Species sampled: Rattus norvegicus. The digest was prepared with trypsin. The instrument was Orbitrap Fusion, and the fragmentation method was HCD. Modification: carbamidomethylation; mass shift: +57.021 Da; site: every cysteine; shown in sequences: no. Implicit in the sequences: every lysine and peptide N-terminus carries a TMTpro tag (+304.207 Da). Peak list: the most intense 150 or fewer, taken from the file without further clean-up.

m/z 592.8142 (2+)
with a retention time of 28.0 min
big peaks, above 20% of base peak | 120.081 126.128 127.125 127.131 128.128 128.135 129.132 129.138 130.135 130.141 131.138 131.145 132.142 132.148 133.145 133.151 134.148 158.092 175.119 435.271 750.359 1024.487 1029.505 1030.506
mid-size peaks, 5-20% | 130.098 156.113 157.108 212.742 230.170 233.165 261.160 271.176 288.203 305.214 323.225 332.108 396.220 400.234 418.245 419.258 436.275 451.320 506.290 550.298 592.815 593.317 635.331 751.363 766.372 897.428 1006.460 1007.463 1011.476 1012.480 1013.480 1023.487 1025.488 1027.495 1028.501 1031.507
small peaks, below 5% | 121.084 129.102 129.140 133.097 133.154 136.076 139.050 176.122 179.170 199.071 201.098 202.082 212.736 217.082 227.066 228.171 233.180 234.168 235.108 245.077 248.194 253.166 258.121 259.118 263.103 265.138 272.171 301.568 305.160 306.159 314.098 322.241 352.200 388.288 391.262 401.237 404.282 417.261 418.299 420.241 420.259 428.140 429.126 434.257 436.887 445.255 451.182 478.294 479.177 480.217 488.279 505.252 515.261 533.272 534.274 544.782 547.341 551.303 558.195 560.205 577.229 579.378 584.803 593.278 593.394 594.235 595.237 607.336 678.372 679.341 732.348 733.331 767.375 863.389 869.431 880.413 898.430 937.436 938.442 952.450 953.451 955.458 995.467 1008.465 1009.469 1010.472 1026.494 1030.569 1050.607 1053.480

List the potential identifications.
- NSEDFLR, probability 99%

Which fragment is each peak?
435.271 = y3+ | 175.119 = y1+ | 130.141 = reporter ion | 131.145 = reporter ion | 128.135 = reporter ion | 134.148 = reporter ion | 133.145 = reporter ion | 133.151 = reporter ion | 129.132 = reporter ion | 132.142 = reporter ion | 132.148 = reporter ion | 128.128 = reporter ion | 127.131 = reporter ion | 127.125 = reporter ion | 750.359 = b4+ | 126.128 = reporter ion | 129.138 = reporter ion | 130.135 = reporter ion | 131.138 = reporter ion | 120.081 = immonium F | 158.092 = y1-NH3+ | 550.298 = y4+ | 436.275 = y3+ 13C | 233.165 = internal FL-CO | 751.363 = b4+ 13C | 897.428 = b5+ | 271.176 = y2-NH3+ | 305.214 = tag ion | 288.203 = y2+ | 419.258 = b1+ | 635.331 = b3+ | 332.108 = internal SED | 506.290 = b2+ | 593.317 = prec++ 13C | 418.245 = y3-NH3+ | 766.372 = y6+ | 592.815 = prec++ | 157.108 = y1-H2O+ | 261.160 = internal FL | 551.303 = y4+ 13C | 263.103 = internal DF | 869.431 = a5+ | 176.122 = y1+ 13C | 533.272 = y4-NH3+ | 607.336 = a3+ | 235.108 = internal DF-CO | 478.294 = a2+ | 898.430 = b5+ 13C | 679.341 = y5+ | 133.154 = reporter ion | 733.331 = b4-NH3+ | 234.168 = internal FL-CO 13C | 217.082 = internal SE | 391.262 = a1+ | 227.066 = internal ED-H2O | 314.098 = internal SED-H2O | 479.177 = internal SEDF | 420.259 = b1+ 13C | 488.279 = b2-H2O+ | 732.348 = b4-H2O+ | 417.261 = y3-H2O+ | 245.077 = internal ED | 199.071 = internal SE-H2O | 121.084 = immonium F 13C | 129.140 = reporter ion | 767.375 = y6+ 13C | 534.274 = y4-NH3+ 13C

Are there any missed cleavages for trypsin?
Missed cleavages: none.

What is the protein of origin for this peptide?
TBC domain-containing protein kinase-like protein (RGD1307816_predicted, A6HVT6), residues 768 to 774 (not unique: other genes encoding it, 1).

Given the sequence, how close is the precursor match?
-1.6 ppm, based on a calculated m/z of 592.8152.

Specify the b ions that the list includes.
b1, b2, b3, b4 and b5.